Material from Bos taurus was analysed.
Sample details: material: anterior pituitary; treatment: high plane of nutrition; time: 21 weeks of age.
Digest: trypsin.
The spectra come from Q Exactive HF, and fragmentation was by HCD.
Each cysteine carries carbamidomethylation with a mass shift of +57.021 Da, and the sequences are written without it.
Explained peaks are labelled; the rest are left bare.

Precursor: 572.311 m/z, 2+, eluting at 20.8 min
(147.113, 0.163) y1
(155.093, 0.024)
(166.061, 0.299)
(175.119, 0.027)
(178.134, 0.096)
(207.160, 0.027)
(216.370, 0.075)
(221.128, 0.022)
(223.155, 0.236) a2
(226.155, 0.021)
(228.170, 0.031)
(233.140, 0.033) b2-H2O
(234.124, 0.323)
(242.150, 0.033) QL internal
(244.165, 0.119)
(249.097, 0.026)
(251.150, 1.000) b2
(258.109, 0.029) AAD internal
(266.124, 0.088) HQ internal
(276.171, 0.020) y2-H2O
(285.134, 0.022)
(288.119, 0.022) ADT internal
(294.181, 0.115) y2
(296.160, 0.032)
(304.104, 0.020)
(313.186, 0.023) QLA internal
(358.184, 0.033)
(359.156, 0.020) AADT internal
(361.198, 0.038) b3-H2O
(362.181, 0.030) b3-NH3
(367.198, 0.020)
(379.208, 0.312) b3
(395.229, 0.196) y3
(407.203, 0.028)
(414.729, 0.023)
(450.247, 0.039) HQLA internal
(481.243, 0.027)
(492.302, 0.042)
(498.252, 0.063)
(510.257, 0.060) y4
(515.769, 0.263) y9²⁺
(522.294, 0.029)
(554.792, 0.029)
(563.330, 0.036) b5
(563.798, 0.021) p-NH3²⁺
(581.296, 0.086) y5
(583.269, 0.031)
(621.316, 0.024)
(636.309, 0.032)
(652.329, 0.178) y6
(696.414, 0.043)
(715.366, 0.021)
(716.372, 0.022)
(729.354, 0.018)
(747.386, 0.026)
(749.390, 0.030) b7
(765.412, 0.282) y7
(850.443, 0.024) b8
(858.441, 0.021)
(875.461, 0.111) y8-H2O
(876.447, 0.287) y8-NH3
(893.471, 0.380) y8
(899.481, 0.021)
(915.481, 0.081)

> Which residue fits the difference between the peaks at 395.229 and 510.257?
Between the peaks lies a gap of 115.028, matching aspartate (D), for which the residue mass is 115.027.

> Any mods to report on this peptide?
No reportable modification.

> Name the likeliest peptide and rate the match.
LHQLAADTFK [99%]

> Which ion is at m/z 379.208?
mz=379.208; ion=b3; description=the first 3 residues (LHQ), charge 1+

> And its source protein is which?
Somatotropin (GH1, P01246), residues 47 to 56 (shared; other genes: 5).

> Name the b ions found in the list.
b2, b3, b5, b7 and b8.

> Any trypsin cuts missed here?
No missed cleavages.